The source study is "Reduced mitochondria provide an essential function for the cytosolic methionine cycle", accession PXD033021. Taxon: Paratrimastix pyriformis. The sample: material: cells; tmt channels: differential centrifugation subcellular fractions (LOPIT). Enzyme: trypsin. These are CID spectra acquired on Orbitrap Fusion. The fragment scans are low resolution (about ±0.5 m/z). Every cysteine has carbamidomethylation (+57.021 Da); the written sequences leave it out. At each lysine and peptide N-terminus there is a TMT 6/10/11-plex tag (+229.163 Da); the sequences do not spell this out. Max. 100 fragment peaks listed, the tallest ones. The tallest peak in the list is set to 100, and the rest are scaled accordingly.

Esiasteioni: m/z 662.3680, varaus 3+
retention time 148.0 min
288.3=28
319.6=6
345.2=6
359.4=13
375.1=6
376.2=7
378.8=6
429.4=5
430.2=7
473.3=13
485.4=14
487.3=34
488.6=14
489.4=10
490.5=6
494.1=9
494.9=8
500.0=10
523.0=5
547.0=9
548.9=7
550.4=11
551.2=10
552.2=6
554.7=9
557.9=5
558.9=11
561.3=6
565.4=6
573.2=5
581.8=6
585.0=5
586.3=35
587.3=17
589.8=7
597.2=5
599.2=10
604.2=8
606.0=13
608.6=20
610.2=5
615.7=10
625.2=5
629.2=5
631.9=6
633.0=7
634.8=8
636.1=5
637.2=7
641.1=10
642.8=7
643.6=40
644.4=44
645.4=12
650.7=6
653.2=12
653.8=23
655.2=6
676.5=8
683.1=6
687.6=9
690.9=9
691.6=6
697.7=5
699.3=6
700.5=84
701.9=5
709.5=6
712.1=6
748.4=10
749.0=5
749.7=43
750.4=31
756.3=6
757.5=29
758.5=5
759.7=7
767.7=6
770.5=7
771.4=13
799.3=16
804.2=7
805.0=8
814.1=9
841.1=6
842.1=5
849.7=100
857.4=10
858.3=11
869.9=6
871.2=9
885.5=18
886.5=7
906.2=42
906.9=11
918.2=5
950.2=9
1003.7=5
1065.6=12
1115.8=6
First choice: EAGGVAGSELDALVQALR (firm)
PTMs: only the fixed ones; Mass error: +1.5 ppm; Backbone bonds with an ion: 10 of 17; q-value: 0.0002; Observed mass: 1984.082 Da; Stretches of unproven order: E1-A2, G3-G7, V14-A16
Peak annotations:
m/z 849.7: b16^2+
m/z 700.5: b13^2+
m/z 749.7: y15^2+ or b14^2+
m/z 906.2: b17^2+
m/z 643.6: b12^2+ or b5
m/z 586.3: y5
m/z 487.3: y4 or b3
m/z 288.3: y2
m/z 885.5: y8
m/z 587.3: y5 isotope
m/z 485.4: b9-H2O^2+
m/z 359.4: y3 or b1
m/z 771.4: b7
m/z 858.3: b8
m/z 500.0: y9^2+
m/z 814.1: y17^2+ or b15^2+
m/z 634.8: b12-H2O^2+
m/z 805.0: b15-H2O^2+ or y17-H2O^2+
m/z 430.2: b2
m/z 770.5: y7
m/z 886.5: y8 isotope
m/z 699.3: y6